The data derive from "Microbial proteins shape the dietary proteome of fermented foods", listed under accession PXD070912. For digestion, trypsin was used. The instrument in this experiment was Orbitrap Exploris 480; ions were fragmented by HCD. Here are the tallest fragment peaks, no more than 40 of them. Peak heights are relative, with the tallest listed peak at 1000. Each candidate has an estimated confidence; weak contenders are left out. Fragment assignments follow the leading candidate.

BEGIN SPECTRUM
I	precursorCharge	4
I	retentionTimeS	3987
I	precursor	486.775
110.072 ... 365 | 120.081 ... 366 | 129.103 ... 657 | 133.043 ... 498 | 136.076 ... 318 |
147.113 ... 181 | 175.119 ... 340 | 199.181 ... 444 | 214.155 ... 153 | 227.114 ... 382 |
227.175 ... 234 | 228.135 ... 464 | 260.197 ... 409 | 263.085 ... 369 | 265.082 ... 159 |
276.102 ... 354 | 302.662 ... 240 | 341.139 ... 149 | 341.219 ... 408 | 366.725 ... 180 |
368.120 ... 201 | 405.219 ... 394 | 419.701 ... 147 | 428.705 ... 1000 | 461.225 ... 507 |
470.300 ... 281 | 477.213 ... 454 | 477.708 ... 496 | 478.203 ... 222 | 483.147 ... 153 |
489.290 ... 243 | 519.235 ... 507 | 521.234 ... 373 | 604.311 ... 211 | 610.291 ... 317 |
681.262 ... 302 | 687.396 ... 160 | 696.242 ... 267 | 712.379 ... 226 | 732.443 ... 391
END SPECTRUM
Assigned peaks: y2 +HA at 227.114, y4 +PH at 461.225, y6 +LL at 687.396, b2 +IL at 227.175, a2 at 199.181, imm(H) at 110.072, imm(F) at 120.081
First choice: ILEFNSKPNTLLLPHHA, 75%; something unlisted, 25%
Observed mass: 1943.071 Da